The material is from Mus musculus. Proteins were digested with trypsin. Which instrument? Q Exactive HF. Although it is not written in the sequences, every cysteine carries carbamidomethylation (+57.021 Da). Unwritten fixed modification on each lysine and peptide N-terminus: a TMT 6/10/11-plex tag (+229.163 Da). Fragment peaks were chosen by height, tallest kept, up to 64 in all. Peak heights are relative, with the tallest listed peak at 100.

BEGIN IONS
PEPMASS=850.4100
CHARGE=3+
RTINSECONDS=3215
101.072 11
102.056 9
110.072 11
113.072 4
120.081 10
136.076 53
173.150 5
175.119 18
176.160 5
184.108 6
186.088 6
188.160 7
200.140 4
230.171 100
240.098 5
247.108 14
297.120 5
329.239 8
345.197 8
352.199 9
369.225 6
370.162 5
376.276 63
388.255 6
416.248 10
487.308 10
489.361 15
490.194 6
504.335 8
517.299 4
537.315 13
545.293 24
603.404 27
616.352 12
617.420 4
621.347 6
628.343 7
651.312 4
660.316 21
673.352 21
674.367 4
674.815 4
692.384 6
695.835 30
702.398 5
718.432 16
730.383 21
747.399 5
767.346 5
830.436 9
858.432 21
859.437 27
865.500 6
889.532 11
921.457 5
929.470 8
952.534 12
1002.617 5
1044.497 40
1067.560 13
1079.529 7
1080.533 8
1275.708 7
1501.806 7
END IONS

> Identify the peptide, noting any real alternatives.
WEQGQADYM(+15.99)GADSFDNIK - 99%

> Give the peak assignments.
101.072: immonium Q, 102.056: immonium E, 120.081: immonium F, 136.076: immonium Y, 186.088: internal-QG, 230.171: whole tag, 376.276: y1, 388.255: a1, 416.248: b1, 489.361: y2, 517.299: a2, 545.293: b2, 603.404: y3, 673.352: b3, 718.432: y4, 830.436: a5, 858.432: b5, 865.500: y5, 929.470: b6, 952.534: y6, 1044.497: b7, 1067.560: y7
Probably co-isolated: VSAENEYGVGEPYEM(+15.99)PEPIVATEQPAPPR/4 at m/z 851.17, with 175.119: y1, 369.225: y3, 487.308: b3, 537.315: y5, 616.352: b4, 859.437: b6, 1079.529: b8, 1275.708: y12, 1501.806: y14